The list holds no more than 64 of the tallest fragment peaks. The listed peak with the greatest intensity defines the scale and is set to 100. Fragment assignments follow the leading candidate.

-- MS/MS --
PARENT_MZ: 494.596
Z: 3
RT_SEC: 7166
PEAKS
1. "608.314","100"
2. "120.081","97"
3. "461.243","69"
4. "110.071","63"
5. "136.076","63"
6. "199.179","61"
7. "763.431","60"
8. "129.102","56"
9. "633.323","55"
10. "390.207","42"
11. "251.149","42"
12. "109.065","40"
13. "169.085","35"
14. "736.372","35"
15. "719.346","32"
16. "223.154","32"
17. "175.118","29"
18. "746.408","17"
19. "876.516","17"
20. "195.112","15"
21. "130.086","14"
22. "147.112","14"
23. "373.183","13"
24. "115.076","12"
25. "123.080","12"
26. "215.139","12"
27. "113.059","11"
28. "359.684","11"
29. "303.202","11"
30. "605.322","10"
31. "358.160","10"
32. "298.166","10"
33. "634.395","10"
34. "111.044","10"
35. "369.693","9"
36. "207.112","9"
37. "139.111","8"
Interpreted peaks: [(175.118, "y1 +R"), (390.207, "y3 +QS"), (461.243, "y4 +A"), (608.314, "y5 +F"), (736.372, "y6 +Q"), (633.323, "b5"), (746.408, "b6 +L"), (719.346, "y6-NH3"), (359.684, "y6-H2O^2"), (373.183, "b3-H2O"), (358.160, "int. DEL"), (120.081, "imm(F)")]
Likeliest peptide: KFDELLQFAQSR
Match probability: 99%
Modifications: none
Calculated mass: 1480.7674 Da
Intensity explained: 45%
Bond coverage: 6 of 11
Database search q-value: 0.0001
Source protein: Vacuolar protein sorting-associated protein 16 (VPS16, Q03308)
Position in protein: 699-710
Precursor neutral mass: 1480.766 Da
Residues the ladder does not order: K1-L5, Q10-S11

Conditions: organism=Saccharomyces cerevisiae. Sample details: material: whole cell lysate, affinity pulldown eluate; medium: YPD; time: mid-exponential phase. The proteins had been digested by trypsin. Acquisition instrument: Q Exactive.